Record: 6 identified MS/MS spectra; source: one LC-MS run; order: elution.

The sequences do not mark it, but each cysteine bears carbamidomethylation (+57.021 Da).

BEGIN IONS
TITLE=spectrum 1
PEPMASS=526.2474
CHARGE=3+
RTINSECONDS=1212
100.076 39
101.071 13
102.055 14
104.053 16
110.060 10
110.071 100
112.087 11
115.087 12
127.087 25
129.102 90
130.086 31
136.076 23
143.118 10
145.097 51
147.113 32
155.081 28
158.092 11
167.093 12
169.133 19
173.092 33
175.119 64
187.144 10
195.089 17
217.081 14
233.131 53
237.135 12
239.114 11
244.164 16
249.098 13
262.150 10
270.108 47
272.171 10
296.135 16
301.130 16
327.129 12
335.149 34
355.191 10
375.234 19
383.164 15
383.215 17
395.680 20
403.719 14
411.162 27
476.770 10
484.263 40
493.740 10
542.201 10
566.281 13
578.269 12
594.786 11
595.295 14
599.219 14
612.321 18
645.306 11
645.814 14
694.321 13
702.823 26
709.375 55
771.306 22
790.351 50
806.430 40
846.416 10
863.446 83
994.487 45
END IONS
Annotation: 101.071: Q immonium; 104.053: M immonium; 110.071: H immonium; 112.087: R-NH3 immonium; 145.097: a2; 155.081: b2-H2O; 158.092: y1-NH3; 167.093: int(GH-CO); 173.092: b2; 175.119: y1; 195.089: int(GH); 217.081: int(TD); 239.114: int(TH); 270.108: b3-H2O; 296.135: int(TGH); 355.191: y6(2+); 383.215: y3; 403.719: y7(2+); 411.162: int(DTGH); 484.263: y4; 566.281: y10(2+); 594.786: y11(2+); 595.295: y5-NH3; 612.321: y5; 645.306: y12(2+); 694.321: y13-NH3(2+); 702.823: y13(2+); 709.375: y6; 771.306: b8; 806.430: y7; 846.416: y8-NH3; 863.446: y8; 994.487: y9
Shortlist:
1. ATDTGHMGPPQTHAR (prob. 0.99)

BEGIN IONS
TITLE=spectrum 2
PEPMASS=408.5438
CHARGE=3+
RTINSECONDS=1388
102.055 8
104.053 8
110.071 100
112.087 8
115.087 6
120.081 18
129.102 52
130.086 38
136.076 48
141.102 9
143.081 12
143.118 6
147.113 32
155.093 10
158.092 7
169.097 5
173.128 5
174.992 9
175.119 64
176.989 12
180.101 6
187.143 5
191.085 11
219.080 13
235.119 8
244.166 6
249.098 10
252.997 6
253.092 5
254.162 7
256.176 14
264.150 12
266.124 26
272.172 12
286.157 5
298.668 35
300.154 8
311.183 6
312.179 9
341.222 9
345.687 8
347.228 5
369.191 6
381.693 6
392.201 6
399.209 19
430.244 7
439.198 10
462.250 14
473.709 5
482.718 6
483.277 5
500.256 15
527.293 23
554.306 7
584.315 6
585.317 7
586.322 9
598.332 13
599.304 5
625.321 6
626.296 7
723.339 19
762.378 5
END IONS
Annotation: 110.071: H immonium; 129.102: y1-H2O; 130.086: y1-NH3; 136.076: Y immonium; 147.113: y1; 249.098: b2-NH3; 266.124: b2; 300.154: b5(2+); 347.228: y3; 381.693: b6(2+); 439.198: b7(2+); 462.250: b4; 473.709: b8-H2O(2+); 482.718: b8(2+); 599.304: b5; 625.321: y5; 762.378: b6
Shortlist:
1. HQPVHYDSIK (prob. 0.99)

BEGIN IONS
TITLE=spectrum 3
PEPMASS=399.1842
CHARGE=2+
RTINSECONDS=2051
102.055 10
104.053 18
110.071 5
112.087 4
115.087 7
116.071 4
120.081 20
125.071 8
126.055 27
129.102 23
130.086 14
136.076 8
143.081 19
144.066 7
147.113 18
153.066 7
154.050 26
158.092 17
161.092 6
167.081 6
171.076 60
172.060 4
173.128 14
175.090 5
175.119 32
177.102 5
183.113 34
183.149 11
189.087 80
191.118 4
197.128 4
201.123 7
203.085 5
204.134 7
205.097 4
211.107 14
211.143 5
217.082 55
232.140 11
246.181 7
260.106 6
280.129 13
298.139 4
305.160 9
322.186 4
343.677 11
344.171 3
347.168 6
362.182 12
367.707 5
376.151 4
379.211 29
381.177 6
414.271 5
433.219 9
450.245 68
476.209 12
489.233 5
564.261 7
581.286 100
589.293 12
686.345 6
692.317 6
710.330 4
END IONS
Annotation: 102.055: E immonium; 104.053: M immonium; 112.087: R-NH3 immonium; 120.081: F immonium; 158.092: y1-NH3; 175.090: int(MA-CO); 175.119: y1; 177.102: int(GF-CO); 189.087: a2; 203.085: int(MA); 205.097: int(GF); 217.082: b2; 260.106: int(MAG); 305.160: y2-NH3; 322.186: y2; 362.182: y3-NH3; 379.211: y3; 433.219: y4-NH3; 450.245: y4; 564.261: y5-NH3; 581.286: y5; 692.317: y6-H2O; 710.330: y6
Shortlist:
1. SEMAGFR (prob. 0.99)

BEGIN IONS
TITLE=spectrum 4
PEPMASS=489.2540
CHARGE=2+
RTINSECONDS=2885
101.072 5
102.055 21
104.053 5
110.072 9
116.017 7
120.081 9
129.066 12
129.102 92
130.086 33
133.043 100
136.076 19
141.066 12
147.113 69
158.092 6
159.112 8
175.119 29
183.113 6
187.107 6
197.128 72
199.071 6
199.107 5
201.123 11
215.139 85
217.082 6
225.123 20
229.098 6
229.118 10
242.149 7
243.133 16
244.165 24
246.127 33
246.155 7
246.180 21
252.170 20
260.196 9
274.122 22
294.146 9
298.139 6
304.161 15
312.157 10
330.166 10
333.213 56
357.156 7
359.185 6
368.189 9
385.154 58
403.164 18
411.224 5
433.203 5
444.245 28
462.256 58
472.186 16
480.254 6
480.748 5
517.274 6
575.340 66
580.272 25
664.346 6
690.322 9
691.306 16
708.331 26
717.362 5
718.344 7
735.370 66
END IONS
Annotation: 102.055: a1; 129.102: y1-H2O; 130.086: y1-NH3; 133.043: C(cam) immonium; 147.113: y1; 159.112: int(SV-CO); 187.107: int(SV); 199.071: int(ES-H2O); 215.139: a2; 217.082: int(ES); 225.123: b2-H2O; 243.133: b2; 246.127: int(LC-CO); 246.180: y2; 274.122: int(LC); 312.157: int(LES-H2O); 330.166: int(LES); 333.213: y3; 359.185: y6-H2O(2+); 368.189: y6(2+); 385.154: b3-H2O; 403.164: b3; 444.245: y4-H2O; 462.256: y4; 575.340: y5; 717.362: y6-H2O; 718.344: y6-NH3; 735.370: y6
Shortlist:
1. ELCLESVK (prob. 0.99)

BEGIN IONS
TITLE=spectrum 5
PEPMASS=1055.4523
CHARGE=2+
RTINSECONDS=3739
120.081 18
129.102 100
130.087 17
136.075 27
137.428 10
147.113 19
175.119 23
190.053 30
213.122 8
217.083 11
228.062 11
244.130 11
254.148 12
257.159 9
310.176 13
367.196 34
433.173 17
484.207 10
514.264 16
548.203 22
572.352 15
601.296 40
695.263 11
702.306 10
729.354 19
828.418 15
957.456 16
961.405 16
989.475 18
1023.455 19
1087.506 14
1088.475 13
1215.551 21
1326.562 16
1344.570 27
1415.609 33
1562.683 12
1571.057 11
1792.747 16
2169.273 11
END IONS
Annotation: 120.081: F immonium; 129.102: y1-H2O; 130.087: y1-NH3; 136.075: Y immonium; 147.113: y1; 190.053: b1; 244.130: int(KD); 254.148: b2-CH4SO; 310.176: y2; 367.196: y3; 433.173: b3; 514.264: y4; 548.203: b4; 601.296: y5; 695.263: b5; 702.306: b6-CH4SO; 729.354: y6; 828.418: y7; 957.456: y8; 1023.455: parent-CH4SO(2+); 1215.551: y10; 1326.562: y11-H2O; 1344.570: y11; 1415.609: y12; 1562.683: y13; 1792.747: y15
Shortlist:
1. (ac)-M(ox)KDDFAEEEEVQSFGYK (prob. 0.99)

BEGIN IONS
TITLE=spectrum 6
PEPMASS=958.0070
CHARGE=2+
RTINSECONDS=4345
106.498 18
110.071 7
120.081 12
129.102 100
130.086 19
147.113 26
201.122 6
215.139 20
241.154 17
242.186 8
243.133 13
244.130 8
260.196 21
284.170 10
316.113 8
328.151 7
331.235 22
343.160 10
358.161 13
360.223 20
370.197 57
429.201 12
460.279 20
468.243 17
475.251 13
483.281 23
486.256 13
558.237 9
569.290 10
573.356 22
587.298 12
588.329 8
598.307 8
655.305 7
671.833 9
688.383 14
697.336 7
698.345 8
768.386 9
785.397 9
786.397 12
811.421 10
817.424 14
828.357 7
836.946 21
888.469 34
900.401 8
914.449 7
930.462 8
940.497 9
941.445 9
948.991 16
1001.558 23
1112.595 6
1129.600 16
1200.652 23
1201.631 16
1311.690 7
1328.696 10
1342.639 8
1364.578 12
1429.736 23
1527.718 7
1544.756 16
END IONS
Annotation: 129.102: y1-H2O; 130.086: y1-NH3; 147.113: y1; 215.139: a2; 242.186: y2-H2O; 243.133: b2; 244.130: int(KD); 260.196: y2; 316.113: int(AED); 331.235: y3; 358.161: int(EDI); 460.279: y4; 468.243: b4-H2O; 486.256: b4; 569.290: b5-H2O; 573.356: y5; 587.298: b5; 671.833: b12(2+); 688.383: y6; 698.345: b6-NH3; 768.386: b7-H2O; 786.397: b7; 817.424: y7; 836.946: y15(2+); 888.469: y8; 914.449: b8; 948.991: parent-H2O(2+); 1001.558: y9; 1112.595: y10-NH3; 1129.600: y10; 1200.652: y11; 1311.690: y12-NH3; 1328.696: y12; 1342.639: b12; 1429.736: y13; 1544.756: y14
Shortlist:
1. EIKDTQAQLAEDIEALK (prob. 0.99)

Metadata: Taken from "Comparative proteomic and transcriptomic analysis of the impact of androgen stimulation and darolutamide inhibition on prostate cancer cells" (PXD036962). Organism: Homo sapiens. Androgen-sensitive VCaP prostate cancer cells were stimulated with the synthetic androgen R1881 and treated with the AR antagonist darolutamide, and profiled by label-free proteomics at two time points. The study compares protein responses with transcript responses to androgen stimulation and AR inhibition. Sample conditions: strain: VCaP; material: prostate cancer cell line. The protease used was trypsin. For these measurements the instrument was Q Exactive Plus and fragmentation was done by HCD.